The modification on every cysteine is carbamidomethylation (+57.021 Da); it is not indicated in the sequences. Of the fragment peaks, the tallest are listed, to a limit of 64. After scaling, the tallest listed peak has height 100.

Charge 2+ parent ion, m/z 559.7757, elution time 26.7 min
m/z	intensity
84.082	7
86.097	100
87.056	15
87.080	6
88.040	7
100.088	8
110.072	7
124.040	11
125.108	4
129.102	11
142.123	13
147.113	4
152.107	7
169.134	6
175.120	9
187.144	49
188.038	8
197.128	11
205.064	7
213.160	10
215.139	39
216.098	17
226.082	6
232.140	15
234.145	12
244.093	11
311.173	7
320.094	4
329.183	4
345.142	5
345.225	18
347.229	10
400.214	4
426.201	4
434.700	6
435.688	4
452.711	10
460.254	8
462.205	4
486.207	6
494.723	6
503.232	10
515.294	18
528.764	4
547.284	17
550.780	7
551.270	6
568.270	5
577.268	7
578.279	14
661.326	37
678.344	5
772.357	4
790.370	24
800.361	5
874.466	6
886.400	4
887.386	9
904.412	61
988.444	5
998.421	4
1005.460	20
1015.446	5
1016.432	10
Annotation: y_1 (175.120), y_2 (232.140), y_3 (345.225), y_4 (460.254), y_5 (547.284), y_6 (661.326), y_7 (790.370), y_8 (904.412), y_8^2 (452.711), y_9 (1005.460), y_9^2 (503.232), b_2 (215.139), b_3 (329.183), y_7-18 (772.357), y_8-18 (886.400), y_8-17 (887.386), y_9-17^2 (494.723), b_2-18 (197.128), b_3-18 (311.173), a_2 (187.144), TN internal (216.098), NE-18 internal (226.082), NE internal (244.093), TNE internal (345.142), imm(L/I) (86.097), imm(N) (87.056), imm(D) (88.040)
Shortlist:
  LTNENSDLGR | 99%
Modified residues: none | Molecular formula: C44H75N15O19 | Matched intensity: 67% | Bonds covered: 9 of 9 | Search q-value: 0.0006 | Protein's organism: Pristionchus pacificus | Observed mass: 1117.537 Da

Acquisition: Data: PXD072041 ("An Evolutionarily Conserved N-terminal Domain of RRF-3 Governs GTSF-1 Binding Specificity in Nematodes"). The study's record names Caenorhabditis briggsae and Pristionchus pacificus. Sample conditions: material: whole animals (gravid adults); genotype: wild type; treatment: IgG control (rabbit IgG); time: adult; extract: immunoprecipitation. The digesting enzyme was trypsin. Acquisition: HCD on Q Exactive Plus.